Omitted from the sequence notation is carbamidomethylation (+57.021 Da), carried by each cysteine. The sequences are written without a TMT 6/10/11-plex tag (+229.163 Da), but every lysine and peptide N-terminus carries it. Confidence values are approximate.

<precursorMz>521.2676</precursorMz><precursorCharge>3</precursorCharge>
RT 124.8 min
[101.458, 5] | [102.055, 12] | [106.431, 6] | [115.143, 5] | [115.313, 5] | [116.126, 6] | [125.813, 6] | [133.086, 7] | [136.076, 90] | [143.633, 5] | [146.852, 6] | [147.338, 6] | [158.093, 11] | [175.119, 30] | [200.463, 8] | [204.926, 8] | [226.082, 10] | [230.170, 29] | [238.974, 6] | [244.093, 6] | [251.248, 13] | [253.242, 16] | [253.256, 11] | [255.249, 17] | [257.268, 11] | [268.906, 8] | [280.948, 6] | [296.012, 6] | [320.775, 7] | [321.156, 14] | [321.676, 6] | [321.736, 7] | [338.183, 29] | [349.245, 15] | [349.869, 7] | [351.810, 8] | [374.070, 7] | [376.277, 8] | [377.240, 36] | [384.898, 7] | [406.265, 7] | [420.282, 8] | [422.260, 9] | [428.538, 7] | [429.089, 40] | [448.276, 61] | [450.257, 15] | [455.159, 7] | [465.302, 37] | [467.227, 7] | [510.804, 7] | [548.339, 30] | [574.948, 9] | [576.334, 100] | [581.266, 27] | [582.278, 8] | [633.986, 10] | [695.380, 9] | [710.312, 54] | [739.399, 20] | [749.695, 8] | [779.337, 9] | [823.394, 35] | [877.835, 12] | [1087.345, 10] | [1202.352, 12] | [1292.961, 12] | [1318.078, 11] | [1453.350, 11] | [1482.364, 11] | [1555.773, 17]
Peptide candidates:
  FAQYLENEYR	almost certain, 99%
Modifications: only the fixed ones | Molecular formula: C69[13C]4H105N16[15N]O21 | Monoisotopic mass: 1560.7775 Da | Mass error: +2.2 ppm | Explained intensity: 55% | Bond coverage: 9 of 9 | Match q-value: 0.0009 | Protein match: Alpha-1,4 glucan phosphorylase (A0A3Q2CIL7) | Neutral mass: 1560.781 Da
Fragment annotation: 102.055 imm E, 136.076 imm Y, 158.093 y1-NH3, 175.119 y1, 226.082 internal EN-H2O, 230.170 intact tag, 244.093 internal EN, 321.156 y2-NH3, 338.183 y2, 349.245 a1, 377.240 b1, 420.282 a2, 448.276 b2, 467.227 y3, 548.339 a3, 576.334 b3, 581.266 y4, 710.312 y5, 739.399 b4, 823.394 y6

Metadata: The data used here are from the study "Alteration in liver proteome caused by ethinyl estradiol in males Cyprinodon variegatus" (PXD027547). Taxonomy: Cyprinodon variegatus. Conditions of this sample: run type: fraction series; material: liver; sex: male; TMT mix: 5 ethinyl estradiol 100 ng/L pools and 5 solvent control (DMSO) pools; time: 7 days exposure. Protease for the digest: trypsin. Analysis was carried out on LTQ Orbitrap Elite.